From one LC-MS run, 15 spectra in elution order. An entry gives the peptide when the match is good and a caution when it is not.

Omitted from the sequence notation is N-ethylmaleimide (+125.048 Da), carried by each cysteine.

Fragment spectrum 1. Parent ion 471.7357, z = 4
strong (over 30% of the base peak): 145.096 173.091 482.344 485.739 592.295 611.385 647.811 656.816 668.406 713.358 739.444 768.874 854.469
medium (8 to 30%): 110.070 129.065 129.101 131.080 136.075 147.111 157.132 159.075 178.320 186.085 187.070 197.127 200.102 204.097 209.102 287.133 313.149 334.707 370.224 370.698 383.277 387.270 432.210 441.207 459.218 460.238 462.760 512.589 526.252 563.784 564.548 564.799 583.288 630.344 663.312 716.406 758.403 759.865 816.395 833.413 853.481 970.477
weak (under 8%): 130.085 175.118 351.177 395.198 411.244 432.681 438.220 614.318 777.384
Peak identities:
mz,ion
110.07,imm. H
129.10,y1-H2O
130.09,y1-NH3
131.08,int(AS-CO)
136.08,imm. Y
145.10,a2
147.11,y1
159.08,int(AS)
173.09,b2
187.07,int(EG)
200.10,int(AQ)
287.13,int(SAQ)
313.15,b4-H2O
351.18,int(GGVH)
395.20,y11+++
441.21,b5-H2O
459.22,b5
485.74,y8++
526.25,y4
563.78,y10++
583.29,y11-H2O++
592.30,y11++
647.81,y12-H2O++
656.82,y12++
663.31,y5
713.36,y13++
768.87,y14-NH3++
777.38,y14++
833.41,y7
970.48,y8
Peptide matches:
#1 TASAQLEGGVHGLHSYEK (confidence 99%)
Molecular formula: C81H126N24O28
Calculated mass: 1882.9173 Da

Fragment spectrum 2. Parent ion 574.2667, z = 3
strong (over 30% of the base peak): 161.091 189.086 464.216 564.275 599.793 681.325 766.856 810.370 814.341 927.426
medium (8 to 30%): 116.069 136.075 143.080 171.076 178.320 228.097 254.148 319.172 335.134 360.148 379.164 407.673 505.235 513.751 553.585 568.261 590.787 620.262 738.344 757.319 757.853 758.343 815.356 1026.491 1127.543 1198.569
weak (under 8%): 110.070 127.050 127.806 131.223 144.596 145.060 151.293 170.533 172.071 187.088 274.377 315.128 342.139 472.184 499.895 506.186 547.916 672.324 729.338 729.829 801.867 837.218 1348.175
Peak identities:
mz,ion
110.07,imm. H
127.05,int(SG-H2O)
136.08,imm. Y
145.06,int(SG)
161.09,a2
171.08,b2-H2O
172.07,int(GN)
189.09,b2
228.10,b3-H2O
319.17,y3
335.13,int(GNY)
342.14,b4-H2O
360.15,b4
379.16,y7++
407.67,y8++
464.22,y9++
505.24,y5
506.19,b5-NH3
513.75,y10++
564.28,y11++
568.26,p-H2O+++
590.79,y12-H2O++
599.79,y12++
620.26,y6
672.32,y13-H2O++
681.33,y13++
729.34,y14-H2O++
729.83,y14-NH3++
738.34,y14++
757.32,y7
757.85,y15-H2O++
758.34,y15-NH3++
766.86,y15++
810.37,y16++
814.34,y8
927.43,y9
1026.49,y10
1127.54,y11
1198.57,y12
Peptide matches:
#1 TSGNYATVIGHDADSGR (confidence 99%)
Molecular formula: C70H109N23O28
Calculated mass: 1719.7812 Da
Protein's organism: Rhodotorula toruloides

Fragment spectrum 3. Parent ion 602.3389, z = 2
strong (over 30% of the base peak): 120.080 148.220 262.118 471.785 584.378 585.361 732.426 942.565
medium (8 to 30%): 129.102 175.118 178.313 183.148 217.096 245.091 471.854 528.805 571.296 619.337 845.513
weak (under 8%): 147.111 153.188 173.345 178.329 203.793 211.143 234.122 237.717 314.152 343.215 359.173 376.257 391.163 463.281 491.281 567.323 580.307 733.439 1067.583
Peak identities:
mz,ion
120.08,imm. F
129.10,y1-H2O
147.11,y1
183.15,int(PI-CO)
211.14,int(PI)
234.12,a2
245.09,b2-NH3
262.12,b2
359.17,b3
376.26,y3
471.79,y8++
491.28,y4
528.81,y9++
567.32,b5-H2O
619.34,y5
732.43,y6
845.51,y7
942.57,y8
Peptide matches:
#1 FNPILQDTKK (confidence 99%)
Molecular formula: C55H90N14O16
Calculated mass: 1202.6659 Da

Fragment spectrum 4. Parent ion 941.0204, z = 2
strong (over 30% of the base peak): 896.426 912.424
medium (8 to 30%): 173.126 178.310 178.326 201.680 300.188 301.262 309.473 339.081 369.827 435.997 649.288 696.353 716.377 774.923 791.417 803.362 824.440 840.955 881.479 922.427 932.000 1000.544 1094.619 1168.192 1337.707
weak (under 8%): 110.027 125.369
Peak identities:
mz,ion
173.13,a2
300.19,b3
716.38,b14-H2O++
774.92,b15++
791.42,y15++
824.44,b16++
840.96,y16++
881.48,b8
932.00,p-H2O++
1000.54,y10
1094.62,b10
1337.71,y13
Peptide matches:
#1 SIVLMSHLGRPNGSVVSK (confidence 90%)
Molecular formula: C81H141N25O24S
Calculated mass: 1880.0302 Da
Protein's organism: Rhodotorula toruloides

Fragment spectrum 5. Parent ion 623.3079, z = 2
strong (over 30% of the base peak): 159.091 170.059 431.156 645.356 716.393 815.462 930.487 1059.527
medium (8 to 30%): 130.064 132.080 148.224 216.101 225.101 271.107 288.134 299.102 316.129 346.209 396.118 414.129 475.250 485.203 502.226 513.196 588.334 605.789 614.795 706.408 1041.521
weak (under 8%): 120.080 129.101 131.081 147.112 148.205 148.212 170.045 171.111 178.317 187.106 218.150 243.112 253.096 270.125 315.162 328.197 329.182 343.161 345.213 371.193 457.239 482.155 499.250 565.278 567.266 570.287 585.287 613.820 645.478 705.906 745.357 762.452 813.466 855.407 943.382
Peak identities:
mz,ion
129.10,y1-H2O
147.11,y1
159.09,imm. W
171.11,int(VA)
218.15,y2
288.13,a2
316.13,b2
328.20,y3-H2O
329.18,y3-NH3
343.16,int(DVAG)
346.21,y3
371.19,int(LEQ)
431.16,b3
457.24,y4-H2O
475.25,y4
588.33,y5
614.80,p-NH3++
645.36,y6
716.39,y7
815.46,y8
930.49,y9
1041.52,y10-H2O
1059.53,y10
Peptide matches:
#1 WEDVAGLEQAK (confidence 99%)
Molecular formula: C55H84N14O19
Calculated mass: 1244.6037 Da

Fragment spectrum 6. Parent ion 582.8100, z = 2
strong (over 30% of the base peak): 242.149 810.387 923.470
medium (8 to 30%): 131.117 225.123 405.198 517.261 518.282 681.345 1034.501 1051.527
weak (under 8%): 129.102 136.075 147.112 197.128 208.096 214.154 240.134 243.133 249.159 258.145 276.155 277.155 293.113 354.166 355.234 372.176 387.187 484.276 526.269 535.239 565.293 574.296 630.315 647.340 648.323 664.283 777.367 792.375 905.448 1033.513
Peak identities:
mz,ion
129.10,y1-H2O
136.08,imm. Y
147.11,y1
214.15,a2
225.12,b2-NH3
242.15,b2
243.13,int(IE)
249.16,int(YI-CO)
258.15,y2-H2O
276.16,y2
277.16,int(YI)
293.11,int(EY)
354.17,int(IEE-H2O)
355.23,b3
372.18,int(IEE)
387.19,y3-H2O
405.20,y3
484.28,b4
517.26,y8-H2O++
518.28,y4
526.27,y8++
535.24,int(EYIE)
574.30,p-NH3++
630.32,b5-NH3
647.34,b5
681.35,y5
792.38,y6-H2O
810.39,y6
923.47,y7
1033.51,y8-H2O
1034.50,y8-NH3
1051.53,y8
Peptide matches:
#1 IQIEYIEEK (confidence 99%)
Molecular formula: C53H85N11O18
Calculated mass: 1163.6074 Da

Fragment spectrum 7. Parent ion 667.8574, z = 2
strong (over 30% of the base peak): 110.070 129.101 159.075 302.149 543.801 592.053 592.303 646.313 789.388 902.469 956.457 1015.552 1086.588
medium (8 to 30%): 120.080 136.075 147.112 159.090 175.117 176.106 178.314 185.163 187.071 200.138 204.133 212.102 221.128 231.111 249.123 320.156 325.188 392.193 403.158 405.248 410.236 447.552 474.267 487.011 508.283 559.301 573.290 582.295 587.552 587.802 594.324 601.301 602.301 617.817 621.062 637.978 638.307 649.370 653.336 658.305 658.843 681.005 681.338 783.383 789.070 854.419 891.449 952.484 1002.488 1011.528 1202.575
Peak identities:
mz,ion
110.07,imm. H
120.08,imm. F
129.10,y1-H2O
147.11,y1
204.13,y2
221.13,a2
231.11,b2-H2O
249.12,b2
302.15,b3-H2O
320.16,b3
508.28,y9++
543.80,y10++
559.30,y5
594.32,y11++
658.84,p-H2O++
789.39,y7
902.47,y8
1015.55,y9
1086.59,y10
Peptide matches:
#1 FTAILTEHFAGK (confidence 99%)
Molecular formula: C63H95N15O17
Calculated mass: 1333.7030 Da

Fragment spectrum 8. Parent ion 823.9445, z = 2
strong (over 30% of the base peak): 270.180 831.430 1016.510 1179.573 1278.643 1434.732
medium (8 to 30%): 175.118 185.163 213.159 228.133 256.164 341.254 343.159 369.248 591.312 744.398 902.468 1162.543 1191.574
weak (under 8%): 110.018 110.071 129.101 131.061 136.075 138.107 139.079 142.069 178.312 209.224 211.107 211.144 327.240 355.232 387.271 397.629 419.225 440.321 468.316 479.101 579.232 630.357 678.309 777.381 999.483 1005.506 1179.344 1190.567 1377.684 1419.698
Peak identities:
mz,ion
136.08,imm. Y
175.12,y1
185.16,a2
213.16,b2
256.16,int(VGV)
270.18,b3
341.25,a4
355.23,int(VGVV)
369.25,b4
387.27,y3
419.23,int(GVVY)
440.32,a5
468.32,b5
630.36,y5
744.40,y6
831.43,y7
902.47,y8
999.48,y9-NH3
1016.51,y9
1162.54,y10-NH3
1179.57,y10
1278.64,y11
1434.73,y13
Peptide matches:
#1 IVGVVYNASNNELVR (confidence 99%)
Molecular formula: C72H119N21O23
Calculated mass: 1645.8788 Da

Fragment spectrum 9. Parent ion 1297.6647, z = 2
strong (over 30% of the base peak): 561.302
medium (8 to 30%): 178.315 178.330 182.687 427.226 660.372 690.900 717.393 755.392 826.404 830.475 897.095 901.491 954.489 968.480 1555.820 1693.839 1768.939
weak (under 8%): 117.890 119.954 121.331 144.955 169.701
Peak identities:
mz,ion
427.23,b6
561.30,y5
660.37,y6
717.39,y7
826.40,b10
830.48,y8
968.48,b12
1555.82,y15
1693.84,b19
1768.94,y18
Peptide matches:
#1 AAAAAAAAQEAAAQQAQQAALGVPSTTR (confidence 90%)
Molecular formula: C107H180N36O39
Calculated mass: 2593.3208 Da
Protein's organism: Rhodotorula toruloides

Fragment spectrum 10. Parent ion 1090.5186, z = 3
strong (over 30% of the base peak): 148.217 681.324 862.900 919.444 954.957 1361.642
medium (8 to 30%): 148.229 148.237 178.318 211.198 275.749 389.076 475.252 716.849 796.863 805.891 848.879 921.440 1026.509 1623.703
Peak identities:
mz,ion
475.25,y5
681.32,y14++
716.85,y15++
796.86,b14-H2O++
805.89,b14++
862.90,b15++
919.44,b16++
921.44,y10
954.96,b17++
1361.64,y14
Peptide matches:
#1 FNGGGHINHTLFWENLAPQSQGGGQFPSSGK (confidence 60%)

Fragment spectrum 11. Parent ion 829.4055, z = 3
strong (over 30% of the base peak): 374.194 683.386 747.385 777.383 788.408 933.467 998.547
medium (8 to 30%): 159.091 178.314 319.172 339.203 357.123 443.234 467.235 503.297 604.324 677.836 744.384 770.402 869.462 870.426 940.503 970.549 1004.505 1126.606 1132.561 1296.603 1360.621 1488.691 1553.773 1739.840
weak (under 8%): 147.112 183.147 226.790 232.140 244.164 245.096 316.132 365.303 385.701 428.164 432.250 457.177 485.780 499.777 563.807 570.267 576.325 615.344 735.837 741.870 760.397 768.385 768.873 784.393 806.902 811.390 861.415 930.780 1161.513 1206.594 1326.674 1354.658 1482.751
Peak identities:
mz,ion
159.09,imm. W
232.14,y2
245.10,int(PM(+15.99))
316.13,int(PM(+15.99)A)
319.17,y3
339.20,int(PIQ)
357.12,int(QC)
374.19,y7++
385.70,b8-H2O++
428.16,int(CQA)
443.23,b9++
467.24,y8++
499.78,b10++
503.30,y5
563.81,b11++
576.33,a6
604.32,b6
677.84,b12++
683.39,y7-CH4SO
735.84,y12-H2O++
741.87,b13++
747.39,y7
768.39,b14-H2O++
768.87,b14-NH3++
770.40,b8-H2O
777.38,b14++
788.41,b8
861.42,b15-H2O++
869.46,y8-CH4SO
870.43,b15++
933.47,y8
940.50,y9-CH4SO
970.55,a10
998.55,b10
1004.51,y9
1126.61,b11
1132.56,y10
1326.67,a12
1354.66,b12
1360.62,y11
1488.69,y12
1553.77,b14
1739.84,b15
Peptide matches:
#1 RAGFTAPSPIQCQAWPM(+15.99)ALSGR (confidence 99%)
Molecular formula: C109H168N32O31S2
Calculated mass: 2485.1995 Da

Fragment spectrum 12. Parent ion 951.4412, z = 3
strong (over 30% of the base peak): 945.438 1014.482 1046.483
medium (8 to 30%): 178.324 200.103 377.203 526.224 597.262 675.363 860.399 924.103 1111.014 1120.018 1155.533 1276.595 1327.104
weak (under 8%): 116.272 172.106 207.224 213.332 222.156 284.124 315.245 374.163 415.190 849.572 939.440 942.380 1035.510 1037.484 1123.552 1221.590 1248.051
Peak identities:
mz,ion
172.11,a2
200.10,b2
284.12,b3-NH3
377.20,y3
415.19,b5
526.22,b6-NH3
597.26,b7-NH3
675.36,y7
860.40,y15++
945.44,p-H2O+++
1014.48,y18-CH4SO++
1035.51,y10
1037.48,y18-H2O++
1046.48,y18++
1111.01,y19-H2O++
1120.02,y19++
1155.53,y20++
1221.59,y11
1276.60,y23++
1327.10,y24++
Peptide matches:
#1 QATGGQAFPQM(+15.99)VFDHWQTMGGAITEK (confidence 90%)
Molecular formula: C125H186N34O39S2
Calculated mass: 2851.3058 Da

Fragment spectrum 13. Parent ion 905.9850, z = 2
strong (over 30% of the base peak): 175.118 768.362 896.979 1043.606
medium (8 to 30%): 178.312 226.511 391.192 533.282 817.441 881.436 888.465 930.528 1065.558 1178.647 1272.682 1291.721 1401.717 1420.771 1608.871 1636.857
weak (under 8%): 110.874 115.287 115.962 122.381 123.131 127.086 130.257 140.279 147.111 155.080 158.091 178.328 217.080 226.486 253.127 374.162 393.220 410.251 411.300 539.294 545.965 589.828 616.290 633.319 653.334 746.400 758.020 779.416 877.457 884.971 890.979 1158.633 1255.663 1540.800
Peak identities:
mz,ion
127.09,a2
155.08,b2
158.09,y1-NH3
175.12,y1
217.08,int(ES)
374.16,y3-NH3
391.19,y3
393.22,b4-NH3
410.25,b4
533.28,b10++
539.29,b5
589.83,b11++
616.29,y5-NH3
633.32,y5
653.33,b6
746.40,y6
768.36,b7
779.42,y13++
817.44,y7
881.44,b8
896.98,p-H2O++
930.53,y8
1043.61,y9
1065.56,b10
1158.63,y10
1178.65,b11
1255.66,y11-NH3
1272.68,y11
1291.72,b12
1401.72,y12
1420.77,b13
1540.80,y13-NH3
1636.86,b15
Peptide matches:
#1 GPVRENDILALLESER (confidence 99%)
Molecular formula: C77H131N23O27
Calculated mass: 1809.9585 Da

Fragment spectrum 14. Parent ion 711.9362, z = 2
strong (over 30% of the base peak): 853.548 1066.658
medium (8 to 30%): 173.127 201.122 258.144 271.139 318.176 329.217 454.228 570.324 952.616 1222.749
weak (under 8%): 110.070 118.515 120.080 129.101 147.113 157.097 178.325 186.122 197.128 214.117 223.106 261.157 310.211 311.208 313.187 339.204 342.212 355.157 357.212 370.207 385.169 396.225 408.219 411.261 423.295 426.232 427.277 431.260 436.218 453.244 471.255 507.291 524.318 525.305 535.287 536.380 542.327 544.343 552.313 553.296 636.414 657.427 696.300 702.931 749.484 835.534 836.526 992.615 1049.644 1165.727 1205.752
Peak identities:
mz,ion
129.10,y1-H2O
147.11,y1
157.10,int(GV)
173.13,a2
186.12,int(VN-CO)
197.13,int(VP)
201.12,b2
214.12,int(VN)
258.14,b3
261.16,y2
271.14,int(GVN)
310.21,int(PVI)
313.19,int(VNV)
318.18,y3
329.22,a4
339.20,b4-H2O
357.21,b4
370.21,int(GVNV)
423.30,int(PVIL)
427.28,y8++
431.26,y4
453.24,b5-H2O
454.23,b5-NH3
471.26,b5
536.38,int(PVILI)
542.33,a6
544.34,y5
552.31,b6-H2O
553.30,b6-NH3
570.32,b6
657.43,y6
702.93,p-H2O++
836.53,y8-NH3
853.55,y8
952.62,y9
992.62,b10
1066.66,y10
1165.73,y11
1222.75,y12
Peptide matches:
#1 SLGVNVPVILIGNK (confidence 99%)
Molecular formula: C65H115N17O18
Calculated mass: 1421.8606 Da

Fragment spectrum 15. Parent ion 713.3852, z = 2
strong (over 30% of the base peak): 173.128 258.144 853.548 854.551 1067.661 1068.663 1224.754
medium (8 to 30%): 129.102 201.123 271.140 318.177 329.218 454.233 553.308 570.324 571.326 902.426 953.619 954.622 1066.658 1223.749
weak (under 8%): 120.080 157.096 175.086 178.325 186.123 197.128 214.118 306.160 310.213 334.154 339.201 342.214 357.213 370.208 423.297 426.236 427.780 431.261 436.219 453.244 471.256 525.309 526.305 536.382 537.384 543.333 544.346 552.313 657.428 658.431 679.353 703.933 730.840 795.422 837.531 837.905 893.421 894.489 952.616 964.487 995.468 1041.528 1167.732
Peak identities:
mz,ion
120.08,imm. F
129.10,y1-H2O
795.42,y7
894.49,y8
964.49,b9
1041.53,y9
Peptide matches:
#1 TGLIM(+15.99)VFGEITTK (confidence 90%)
Molecular formula: C64H108N14O20S
Calculated mass: 1424.7585 Da
Likely co-fragmented peptide: SLGVNVPVILIGNK/2 at m/z 711.94, with b2 201.12, b3 258.14, y3 318.18, b4 357.21, y4 431.26, b5 471.26, y5 544.35, b6 570.32, y6 657.43, y8 853.55, y9 952.62, y10 1066.66

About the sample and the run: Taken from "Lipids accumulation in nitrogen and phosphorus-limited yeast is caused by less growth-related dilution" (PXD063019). Species listed for the study: Yarrowia lipolytica and Rhodotorula toruloides. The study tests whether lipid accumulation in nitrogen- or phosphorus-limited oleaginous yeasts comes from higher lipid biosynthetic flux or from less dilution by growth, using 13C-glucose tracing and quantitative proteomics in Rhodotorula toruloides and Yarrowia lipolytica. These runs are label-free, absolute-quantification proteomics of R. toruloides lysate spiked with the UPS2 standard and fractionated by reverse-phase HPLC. Experimental condition: strain: IFO0880; material: cells; method: label-free data-dependent acquisition, Orbitrap Fusion Lumos. Digested with trypsin. Fragmentation = HCD.